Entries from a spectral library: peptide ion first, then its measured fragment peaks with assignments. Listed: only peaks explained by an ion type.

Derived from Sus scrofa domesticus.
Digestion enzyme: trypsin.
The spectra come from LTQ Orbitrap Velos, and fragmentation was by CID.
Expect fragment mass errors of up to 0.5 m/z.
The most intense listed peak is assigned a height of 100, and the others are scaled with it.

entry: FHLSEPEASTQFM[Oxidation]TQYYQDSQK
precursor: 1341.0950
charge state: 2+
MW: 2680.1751
(467.3 26) <b4-H2O>
(477.3 23) <y4>
(485.6 20) <b4>
(596.3 18) <b5-H2O>
(605.3 16) <y5>
(614.5 57) <b5>
(768.5 81) <y6>
(911.6 52) <b8>
(998.5 26) <b9>
(1041.7 28) <y8-H2O>
(1160.7 54) <y9>
(1209.7 43) <b11-H2O>
(1227.6 100) <b11>
(1307.8 65) <y10>
(1454.8 49) <y11>
(1684.1 21) <y13>
(1770.9 26) <y14>
(1842.1 28) <y15>
//
Certainty: 0.99

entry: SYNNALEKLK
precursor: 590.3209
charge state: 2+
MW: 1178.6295
(223.0 100) <a2>
(251.1 17) <b2>
(260.3 9) <y2>
(370.2 8) <y3-H2O>
(371.3 10) <y3-NH3>
(388.4 26) <y3>
(389.3 9) <y3 isotope>
(408.3 8) <y7 2+>
(465.4 62) <y8 2+>
(479.3 7) <b4>
(499.4 13) <y4-H2O>
(517.4 23) <y4>
(532.3 8) <b5-H2O>
(533.3 10) <b5-NH3>
(546.9 22) <y9 2+>
(550.2 14) <b5>
(613.5 8) <y5-NH3>
(630.4 44) <y5>
(631.4 15) <y5 isotope>
(701.5 49) <y6>
(702.5 13) <y6 isotope>
(792.4 8) <b7>
(815.6 34) <y7>
(816.6 19) <y7 isotope>
(929.6 54) <y8>
(930.6 19) <y8 isotope>
(1033.6 14) <b9>
//
Certainty: 0.99

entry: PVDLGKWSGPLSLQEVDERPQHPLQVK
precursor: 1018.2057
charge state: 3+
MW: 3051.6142
(312.2 13) <b3>
(357.3 10) <y3-NH3>
(425.2 11) <b4>
(551.9 9) <y9 2+>
(566.4 9) <y5-H2O>
(584.4 37) <y5>
(585.4 11) <y5 isotope>
(610.4 14) <b6>
(616.4 15) <y10 2+>
(796.4 8) <b7>
(877.2 8) <y23 3+>
(894.2 12) <b24 3+>
(940.6 9) <b9>
(946.6 21) <y8>
(969.5 9) <b26 3+>
(1057.2 19) <y18 2+>
(1085.8 40) <y19 2+>
(1129.4 100) <y20 2+>
(1222.1 64) <y21 2+>
(1231.8 36) <y10>
(1232.6 11) <y10 isotope>
(1235.5 66) <b22 2+>
(1315.1 36) <y23 2+>
(1340.3 9) <b24 2+>
(1346.9 8) <y11>
(1371.4 9) <y24 2+>
(1816.1 9) <y15>
//
Certainty: 0.90

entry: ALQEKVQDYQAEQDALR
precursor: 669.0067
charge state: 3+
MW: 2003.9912
(288.3 8) <y2>
(359.3 8) <y3>
(457.0 12) <b8 2+ or y8-H2O 2+>
(474.4 12) <y4>
(538.3 13) <b9 2+ or y9-H2O 2+>
(570.3 16) <b5>
(602.2 23) <y5 or b10 2+>
(638.0 48) <b11 2+>
(731.4 44) <y6>
(797.5 44) <b7>
(802.5 100) <y7>
(803.4 21) <y7 isotope>
(824.3 12) <b14 2+>
(846.9 11) <y14 2+>
(912.6 27) <b8>
(913.6 10) <b8 isotope>
(930.5 19) <y8>
//
Certainty: 0.99

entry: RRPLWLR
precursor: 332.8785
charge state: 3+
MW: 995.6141
(159.1 68) <imm(W)>
(175.0 64) <y1>
(253.2 7) <b4-H2O 2+>
(262.2 7) <b4 2+>
(288.3 90) <y2>
(296.2 80) <b2-NH3>
(355.2 24) <b5 2+>
(393.4 12) <b3-NH3>
(412.0 38) <b6 2+>
(421.0 25) <y6 2+>
(474.4 100) <y3>
(475.3 19) <y3 isotope>
(684.4 20) <y5>
//
Certainty: 0.99